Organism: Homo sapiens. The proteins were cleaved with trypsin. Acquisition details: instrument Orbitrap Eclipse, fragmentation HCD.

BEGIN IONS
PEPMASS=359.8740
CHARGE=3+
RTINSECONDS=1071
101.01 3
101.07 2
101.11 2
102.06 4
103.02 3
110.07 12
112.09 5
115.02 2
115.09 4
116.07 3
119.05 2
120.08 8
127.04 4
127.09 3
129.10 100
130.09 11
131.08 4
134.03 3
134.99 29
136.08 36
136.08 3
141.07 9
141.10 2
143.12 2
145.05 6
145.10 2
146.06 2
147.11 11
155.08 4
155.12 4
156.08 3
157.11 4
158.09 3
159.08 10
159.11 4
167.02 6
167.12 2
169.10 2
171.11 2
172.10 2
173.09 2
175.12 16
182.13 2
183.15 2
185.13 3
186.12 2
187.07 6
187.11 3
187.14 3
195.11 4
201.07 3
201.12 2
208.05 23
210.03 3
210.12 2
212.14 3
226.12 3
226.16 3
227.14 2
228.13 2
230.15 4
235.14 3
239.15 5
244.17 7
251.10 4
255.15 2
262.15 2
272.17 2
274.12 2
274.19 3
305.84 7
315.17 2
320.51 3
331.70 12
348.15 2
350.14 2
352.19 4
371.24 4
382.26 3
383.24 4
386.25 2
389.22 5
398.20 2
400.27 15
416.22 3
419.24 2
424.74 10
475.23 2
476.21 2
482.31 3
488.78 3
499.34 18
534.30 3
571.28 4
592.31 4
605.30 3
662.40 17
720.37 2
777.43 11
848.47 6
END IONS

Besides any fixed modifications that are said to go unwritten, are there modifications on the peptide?
No modification to report.

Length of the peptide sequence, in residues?
Residues: 9.

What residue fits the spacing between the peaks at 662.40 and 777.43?
The distance between the peaks is 115.03, which fits the residue mass of aspartate (D), 115.03.

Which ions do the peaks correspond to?
y1+ +K 147.11; y2+ +P 244.17; y3+ +R 400.27; y4+ +V 499.34; y5+ +Y 662.40; y5++ 331.70; y6+ +D 777.43; y6++ 389.22; y7+ +A 848.47; y7++ 424.74; y8++ +K 488.78; b2+ +TK 230.15; b4+ +AD 416.22; y1-H2O+ 129.10; y1-NH3+ 130.09; y2-H2O+ 226.16; y2-NH3+ 227.14; y3-H2O+ 382.26; y3-NH3+ 383.24; y4-NH3+ 482.31; b2-H2O+ 212.14; b4-H2O+ 398.20; internal KAD 315.17; internal ADY 350.14; internal YVR 419.24; immonium K 101.11; immonium R-NH3 112.09; immonium Y 136.08

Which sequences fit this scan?
1. TKADYVRPK	99%